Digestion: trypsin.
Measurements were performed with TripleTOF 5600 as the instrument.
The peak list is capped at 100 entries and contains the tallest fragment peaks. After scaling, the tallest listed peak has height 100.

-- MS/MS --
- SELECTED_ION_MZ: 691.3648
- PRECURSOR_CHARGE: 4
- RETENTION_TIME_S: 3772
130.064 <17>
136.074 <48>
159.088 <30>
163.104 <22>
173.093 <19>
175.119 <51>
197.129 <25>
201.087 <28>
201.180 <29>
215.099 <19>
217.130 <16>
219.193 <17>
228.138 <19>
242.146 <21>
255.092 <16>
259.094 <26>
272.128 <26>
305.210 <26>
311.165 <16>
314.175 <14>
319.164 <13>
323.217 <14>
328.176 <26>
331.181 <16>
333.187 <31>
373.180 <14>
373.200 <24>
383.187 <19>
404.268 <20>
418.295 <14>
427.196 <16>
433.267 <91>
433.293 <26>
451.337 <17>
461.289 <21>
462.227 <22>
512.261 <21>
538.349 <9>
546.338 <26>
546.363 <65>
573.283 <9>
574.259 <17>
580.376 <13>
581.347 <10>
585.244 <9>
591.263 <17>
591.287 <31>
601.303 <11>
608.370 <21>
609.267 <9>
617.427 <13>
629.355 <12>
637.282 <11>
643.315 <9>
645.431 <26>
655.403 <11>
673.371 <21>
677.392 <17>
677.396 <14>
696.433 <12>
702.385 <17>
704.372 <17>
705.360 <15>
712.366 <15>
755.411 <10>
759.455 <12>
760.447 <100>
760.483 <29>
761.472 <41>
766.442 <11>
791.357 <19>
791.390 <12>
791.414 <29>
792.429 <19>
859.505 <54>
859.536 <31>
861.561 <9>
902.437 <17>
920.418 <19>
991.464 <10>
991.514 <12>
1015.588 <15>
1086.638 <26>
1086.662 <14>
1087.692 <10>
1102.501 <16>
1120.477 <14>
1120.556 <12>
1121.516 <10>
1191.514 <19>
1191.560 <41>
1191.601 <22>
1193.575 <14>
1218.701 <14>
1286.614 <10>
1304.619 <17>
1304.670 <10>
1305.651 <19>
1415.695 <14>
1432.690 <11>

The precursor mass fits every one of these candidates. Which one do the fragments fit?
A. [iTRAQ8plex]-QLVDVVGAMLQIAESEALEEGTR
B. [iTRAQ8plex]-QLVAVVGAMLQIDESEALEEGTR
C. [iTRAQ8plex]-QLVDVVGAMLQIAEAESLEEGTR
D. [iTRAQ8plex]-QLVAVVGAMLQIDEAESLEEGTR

C fits best. Tally of matched b and y ions: 14 for A, 8 for B, 16 for C and 10 for D.

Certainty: near certain
Interpreted peaks: y1 at 175.12; tag ion at 305.21; y3 at 333.19; b1 at 433.27; y4 at 462.23; b2 at 546.36; y5 at 591.26; a3 at 617.43; b3 at 645.43; b4 at 760.45; y7 at 791.39; b5 at 859.51; y8-18 at 902.44; y8 at 920.42; y9 at 991.46; b7 at 1015.59; b8 at 1086.64; y10-18 at 1102.50; y11 at 1191.56; y12-18 at 1286.61; y12 at 1304.62; y13 at 1432.69